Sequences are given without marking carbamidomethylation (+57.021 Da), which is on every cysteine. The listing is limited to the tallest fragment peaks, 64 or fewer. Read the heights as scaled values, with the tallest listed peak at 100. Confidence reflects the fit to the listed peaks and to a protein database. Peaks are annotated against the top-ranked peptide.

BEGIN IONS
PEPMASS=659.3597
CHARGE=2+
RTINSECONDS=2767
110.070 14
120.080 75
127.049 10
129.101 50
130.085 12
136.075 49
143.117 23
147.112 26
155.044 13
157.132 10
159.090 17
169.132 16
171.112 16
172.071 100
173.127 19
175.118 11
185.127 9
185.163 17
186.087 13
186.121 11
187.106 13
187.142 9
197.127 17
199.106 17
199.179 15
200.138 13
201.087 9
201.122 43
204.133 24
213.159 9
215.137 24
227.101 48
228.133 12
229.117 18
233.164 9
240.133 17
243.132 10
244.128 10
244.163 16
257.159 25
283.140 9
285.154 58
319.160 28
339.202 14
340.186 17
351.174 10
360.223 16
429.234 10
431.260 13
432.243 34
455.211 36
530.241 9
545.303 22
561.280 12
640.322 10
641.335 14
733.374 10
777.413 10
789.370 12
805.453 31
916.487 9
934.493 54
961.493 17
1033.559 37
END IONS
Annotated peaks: y1 (147.112) | y3 (360.223) | y4 (431.260) | y5 (545.303) | y7 (805.453) | y8 (934.493) | y9 (1033.559) | b2 (172.071) | b3 (285.154) | y1-H2O (129.101) | y1-NH3 (130.085) | y8-H2O (916.487) | b2-NH3 (155.044) | a3 (257.159) | imm. F (120.080)
Peptide call: GNIVEFINANVK (prob. 0.99)
Molecular formula: C59H96N16O18
Theoretical neutral mass: 1316.7089 Da
Precursor mass error: -3.0 ppm
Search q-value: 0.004
Termini: one end was not made by the enzyme
Residues whose order the peaks leave open: G1-N2, F6-I7, N10-V11

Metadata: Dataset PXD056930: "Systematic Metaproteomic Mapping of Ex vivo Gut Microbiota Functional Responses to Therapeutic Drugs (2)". Sample details: organism: human gut metagenome; material: feces (ex vivo cultured gut microbiota). Digested with trypsin. Instrument used: Orbitrap Exploris 480. Fragmentation used: HCD.